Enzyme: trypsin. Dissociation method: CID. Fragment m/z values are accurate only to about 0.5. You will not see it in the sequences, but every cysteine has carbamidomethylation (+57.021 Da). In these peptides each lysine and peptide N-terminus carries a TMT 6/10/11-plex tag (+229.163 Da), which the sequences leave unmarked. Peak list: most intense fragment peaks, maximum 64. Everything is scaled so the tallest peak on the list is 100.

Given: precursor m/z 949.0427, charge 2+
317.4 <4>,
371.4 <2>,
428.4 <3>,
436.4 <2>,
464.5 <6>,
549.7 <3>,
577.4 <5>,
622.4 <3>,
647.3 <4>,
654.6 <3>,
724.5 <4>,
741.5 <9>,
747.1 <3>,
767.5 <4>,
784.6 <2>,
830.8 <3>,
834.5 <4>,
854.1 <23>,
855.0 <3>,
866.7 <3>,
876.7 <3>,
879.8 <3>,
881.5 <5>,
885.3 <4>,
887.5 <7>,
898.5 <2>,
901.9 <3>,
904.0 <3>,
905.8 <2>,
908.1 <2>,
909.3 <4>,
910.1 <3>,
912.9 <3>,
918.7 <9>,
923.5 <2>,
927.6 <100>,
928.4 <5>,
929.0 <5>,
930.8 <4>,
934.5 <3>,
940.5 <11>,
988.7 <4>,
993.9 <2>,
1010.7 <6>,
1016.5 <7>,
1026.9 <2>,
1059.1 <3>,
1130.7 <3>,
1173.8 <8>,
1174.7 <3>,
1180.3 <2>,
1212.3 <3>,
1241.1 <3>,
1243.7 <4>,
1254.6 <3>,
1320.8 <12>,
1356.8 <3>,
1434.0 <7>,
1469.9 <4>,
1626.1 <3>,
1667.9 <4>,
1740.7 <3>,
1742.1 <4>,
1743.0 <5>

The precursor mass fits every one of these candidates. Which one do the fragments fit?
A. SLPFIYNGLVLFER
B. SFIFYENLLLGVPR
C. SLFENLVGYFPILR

The answer is SFIFYENLLLGVPR, option B.

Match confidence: very strong, 99%
Ions assigned:
  371.4 y3+
  428.4 y4+
  654.6 y6+
  767.5 y7+
  1010.7 y9+
  1173.8 y10+
  1320.8 y11+
  1434.0 y12+
  317.4 b1+
  464.5 b2+
  577.4 b3+
  724.5 b4+
  887.5 b5+
  1016.5 b6+
  1130.7 b7+
  1243.7 b8+
  1356.8 b9+
  1469.9 b10+
  436.4 a2+
  988.7 a6+
  1174.7 y10+ isotope